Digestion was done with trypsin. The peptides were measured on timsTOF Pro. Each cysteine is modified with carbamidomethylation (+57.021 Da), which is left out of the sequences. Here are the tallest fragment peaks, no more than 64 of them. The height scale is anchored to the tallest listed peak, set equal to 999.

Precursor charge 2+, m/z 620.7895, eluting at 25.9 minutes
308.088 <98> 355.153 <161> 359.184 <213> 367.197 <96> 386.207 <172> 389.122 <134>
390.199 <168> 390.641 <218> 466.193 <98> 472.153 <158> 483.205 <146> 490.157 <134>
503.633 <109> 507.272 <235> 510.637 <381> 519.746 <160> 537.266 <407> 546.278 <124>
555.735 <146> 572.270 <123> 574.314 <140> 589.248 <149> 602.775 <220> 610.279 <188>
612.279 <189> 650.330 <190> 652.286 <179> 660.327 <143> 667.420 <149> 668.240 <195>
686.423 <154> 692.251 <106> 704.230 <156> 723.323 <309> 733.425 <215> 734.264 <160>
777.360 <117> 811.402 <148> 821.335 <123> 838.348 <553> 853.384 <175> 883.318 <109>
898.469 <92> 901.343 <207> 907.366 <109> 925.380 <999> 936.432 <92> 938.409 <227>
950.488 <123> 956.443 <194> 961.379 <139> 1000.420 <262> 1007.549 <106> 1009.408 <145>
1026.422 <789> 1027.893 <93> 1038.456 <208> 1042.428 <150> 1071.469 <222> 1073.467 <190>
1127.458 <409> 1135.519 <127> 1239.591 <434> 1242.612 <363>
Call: LTTSDADFDQK
Confidence in the match: 99%
Mods: none | Calculated mass: 1239.5619 Da | Explained intensity: 26% | Cleavages seen: 6 of 10 | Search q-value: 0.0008 | Precursor neutral mass: 1239.564 Da
Identified fragments:
m/z 537.266: y4
m/z 652.286: y5
m/z 723.323: y6
m/z 838.348: y7
m/z 907.366: y8-H2O
m/z 925.380: y8
m/z 1009.408: y9-NH3
m/z 1026.422: y9